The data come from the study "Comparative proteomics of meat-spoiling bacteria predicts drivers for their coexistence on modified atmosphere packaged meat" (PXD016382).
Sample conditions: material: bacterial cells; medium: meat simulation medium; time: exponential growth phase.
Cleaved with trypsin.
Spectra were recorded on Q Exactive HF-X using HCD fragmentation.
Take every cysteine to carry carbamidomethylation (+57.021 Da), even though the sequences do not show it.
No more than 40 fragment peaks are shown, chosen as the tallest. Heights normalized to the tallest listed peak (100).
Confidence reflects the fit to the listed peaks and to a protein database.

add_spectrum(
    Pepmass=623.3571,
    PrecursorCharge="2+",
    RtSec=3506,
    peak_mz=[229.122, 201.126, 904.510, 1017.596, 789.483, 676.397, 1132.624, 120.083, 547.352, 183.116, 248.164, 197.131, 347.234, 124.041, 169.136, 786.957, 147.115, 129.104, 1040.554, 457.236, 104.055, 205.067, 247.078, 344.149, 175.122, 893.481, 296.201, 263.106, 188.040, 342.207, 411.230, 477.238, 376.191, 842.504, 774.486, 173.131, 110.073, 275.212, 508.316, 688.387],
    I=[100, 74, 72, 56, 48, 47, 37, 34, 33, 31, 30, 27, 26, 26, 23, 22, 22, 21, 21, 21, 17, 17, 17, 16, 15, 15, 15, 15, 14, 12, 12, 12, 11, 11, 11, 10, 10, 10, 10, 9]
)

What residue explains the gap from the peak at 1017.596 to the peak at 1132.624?
Here the gap is 115.028, a match for aspartate (D) with its residue mass of 115.027.

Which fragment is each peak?
129.104 y1-H2O; 147.115 y1; 201.126 a2; 229.122 b2; 342.207 b3; 344.149 int(DLD); 347.234 y3; 457.236 b4; 547.352 y5; 676.397 y6; 789.483 y7; 904.510 y8; 1017.596 y9; 1132.624 y10

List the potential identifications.
LDLDLESLSLK, 99%

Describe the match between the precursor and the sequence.
From the calculated m/z, 623.3505, an error of +10.6 ppm follows.

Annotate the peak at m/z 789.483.
That's y7 at m/z 789.483, in other words the last 7 residues (LESLSLK), charge 1+.